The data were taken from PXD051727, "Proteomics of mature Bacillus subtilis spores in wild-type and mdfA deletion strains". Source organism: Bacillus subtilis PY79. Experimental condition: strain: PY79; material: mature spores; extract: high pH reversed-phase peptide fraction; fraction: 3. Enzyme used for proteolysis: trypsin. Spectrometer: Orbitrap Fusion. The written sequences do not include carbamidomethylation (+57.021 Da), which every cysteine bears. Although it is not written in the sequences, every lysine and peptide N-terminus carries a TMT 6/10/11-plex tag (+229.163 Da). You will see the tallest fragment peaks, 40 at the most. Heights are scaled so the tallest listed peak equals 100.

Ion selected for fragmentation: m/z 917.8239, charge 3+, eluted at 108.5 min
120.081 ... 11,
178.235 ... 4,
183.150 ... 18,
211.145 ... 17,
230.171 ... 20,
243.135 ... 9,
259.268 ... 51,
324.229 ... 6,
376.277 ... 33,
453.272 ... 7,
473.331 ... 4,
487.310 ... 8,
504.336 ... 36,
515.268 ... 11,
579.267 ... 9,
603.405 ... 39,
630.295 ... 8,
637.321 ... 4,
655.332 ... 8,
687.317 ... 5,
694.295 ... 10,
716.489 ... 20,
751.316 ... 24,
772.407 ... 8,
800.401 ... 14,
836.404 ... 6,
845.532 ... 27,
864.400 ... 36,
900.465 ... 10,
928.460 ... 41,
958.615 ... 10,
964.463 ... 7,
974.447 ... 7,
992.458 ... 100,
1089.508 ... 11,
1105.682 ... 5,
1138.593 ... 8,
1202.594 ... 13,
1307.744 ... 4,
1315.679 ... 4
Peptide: M[Oxidation]SN[Deamidated]DGLQPLIESDFIEIVQK (near certain)
Mass error: +1.6 ppm
Cleavages seen: 16 of 19
Source protein: D-3-phosphoglycerate dehydrogenase (serA, P35136)
Neutral mass: 2750.450 Da
Assignments:
376.277  y1+
504.336  y2+
603.405  y3+
716.489  y4+
845.532  y5+
958.615  y6+
1105.682  y7+
1307.744  y9+
579.267  b3+
694.295  b4+
751.316  b5+
864.400  b6+
992.458  b7+
1089.508  b8+
1202.594  b9+
1315.679  b10+
487.310  y2-NH3+
515.268  b3-CH4SO+
630.295  b4-CH4SO+
687.317  b5-CH4SO+
800.401  b6-CH4SO+
928.460  b7-CH4SO+
974.447  b7-H2O+
1138.593  b9-CH4SO+
836.404  a6+
964.463  a7+
183.150  internal PL-CO
211.145  internal PL
243.135  internal IE
324.229  internal PLI
453.272  internal PLIE
655.332  internal PLIESD
120.081  imm. F
230.171  intact tag